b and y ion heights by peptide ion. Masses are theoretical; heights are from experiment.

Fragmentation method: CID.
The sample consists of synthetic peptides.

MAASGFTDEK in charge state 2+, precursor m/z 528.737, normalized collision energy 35
203.085	240	b2
274.122	171	b3
276.155	94	y2
320.153	1	y5 2+
361.154	95	b4
391.182	34	y3
392.180	7	y7 2+
418.175	31	b5
427.698	48	y8 2+
463.217	20	y9 2+
492.230	87	y4
565.244	33	b6
639.298	98	y5
666.292	14	b7
696.320	380	y6
781.319	144	b8
783.352	428	y7
854.389	999	y8
910.361	25	b9
925.426	272	y9

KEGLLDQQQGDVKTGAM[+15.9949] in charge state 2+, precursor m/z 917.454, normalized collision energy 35
258.145	9	b2
294.112	13	y3
315.166	10	b3
395.159	187	y4
428.250	31	b4
456.743	5	b8 2+
461.719	2	y9 2+
523.254	244	y5
541.334	120	b5
589.777	4	y11 2+
606.796	18	b11 2+
622.323	657	y6
647.291	4	y12 2+
656.331	646	b12 2+
656.361	646	b6
703.833	12	y13 2+
720.378	40	b13 2+
737.350	48	y7
770.902	334	b14 2+
784.420	114	b7
788.885	69	y15 2+
794.371	194	y8
799.413	108	b15 2+
834.931	338	b16 2+
853.407	150	y16 2+
922.430	12	y9
1040.537	181	b9
1050.488	44	y10
1097.559	97	b10
1178.547	276	y11
1212.585	999	b11
1293.574	207	y12
1311.654	467	b12
1406.658	88	y13
1439.749	298	b13
1519.742	8	y14
1540.797	19	b14
1576.764	70	y15
1597.818	6	b15
1668.855	11	b16
1705.806	9	y16

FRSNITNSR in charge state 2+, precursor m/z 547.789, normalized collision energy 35
175.119	78	y1
239.124	2	y4 2+
253.130	6	b4 2+
262.151	79	y2
295.666	15	y5 2+
304.177	191	b2
309.672	5	b5 2+
352.688	2	y6 2+
360.195	16	b6 2+
376.194	92	y3
391.209	37	b3
396.204	5	y7 2+
417.217	40	b7 2+
460.733	32	b8 2+
474.254	102	y8 2+
477.242	370	y4
505.252	118	b4
590.326	293	y5
618.336	218	b5
704.369	180	y6
719.383	168	b6
791.401	999	y7
833.426	226	b7
920.458	165	b8
947.502	110	y8